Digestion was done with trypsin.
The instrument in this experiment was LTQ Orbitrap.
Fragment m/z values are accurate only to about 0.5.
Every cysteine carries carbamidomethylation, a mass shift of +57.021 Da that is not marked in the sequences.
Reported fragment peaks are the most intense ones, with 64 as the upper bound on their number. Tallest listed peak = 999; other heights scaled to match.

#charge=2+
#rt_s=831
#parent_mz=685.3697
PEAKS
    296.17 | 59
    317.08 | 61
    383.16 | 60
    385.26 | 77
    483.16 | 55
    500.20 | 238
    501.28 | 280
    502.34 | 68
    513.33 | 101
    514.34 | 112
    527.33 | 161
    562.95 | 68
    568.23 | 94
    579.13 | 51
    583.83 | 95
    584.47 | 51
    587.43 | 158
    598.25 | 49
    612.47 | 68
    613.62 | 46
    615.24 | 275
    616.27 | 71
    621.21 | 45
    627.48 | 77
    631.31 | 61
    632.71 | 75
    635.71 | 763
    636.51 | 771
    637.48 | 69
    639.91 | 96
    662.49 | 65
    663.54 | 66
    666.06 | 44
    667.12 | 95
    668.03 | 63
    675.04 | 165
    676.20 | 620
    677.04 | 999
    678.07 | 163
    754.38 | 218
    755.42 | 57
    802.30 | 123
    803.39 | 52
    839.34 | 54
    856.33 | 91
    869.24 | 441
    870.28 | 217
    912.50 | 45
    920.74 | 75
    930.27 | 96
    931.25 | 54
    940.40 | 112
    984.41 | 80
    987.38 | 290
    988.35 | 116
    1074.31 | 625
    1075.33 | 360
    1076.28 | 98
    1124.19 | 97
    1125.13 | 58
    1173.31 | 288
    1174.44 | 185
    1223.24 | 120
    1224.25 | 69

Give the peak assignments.
317.08 [y3 +AVK]; 501.28 [y5 +LA]; 802.30 [y8 +DAD]; 930.27 [y9 +Q]; 987.38 [y10 +G]; 1074.31 [y11 +S]; 1173.31 [y12 +V]; 587.43 [y12++]; 635.71 [y13++ +P]; 296.17 [b3 +VPV]; 383.16 [b4 +S]; 568.23 [b6 +GQ]; 754.38 [b8 +DA]; 869.24 [b9 +D]; 1124.19 [b12 +LAA]; 483.16 [y5-H2O]; 598.25 [y6-H2O]; 666.06 [b7-NH3]; 676.20 [p-H2O++]; 677.04 [p-NH3++]; 502.34 [y5 iso1]; 755.42 [b8 iso1]; 803.39 [y8 iso1]; 870.28 [b9 iso1]; 931.25 [y9 iso1]; 988.35 [y10 iso1]; 1075.33 [y11 iso1]; 1125.13 [b12 iso1]; 1174.44 [y12 iso1]

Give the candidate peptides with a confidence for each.
* VPVSGQDADLAAVK [99%]

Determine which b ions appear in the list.
b3, b4, b6, b8, b9 and b12.

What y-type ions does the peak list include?
y3, y5, y8, y9, y10, y11, y12 and y13.

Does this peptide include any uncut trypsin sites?
No missed sites.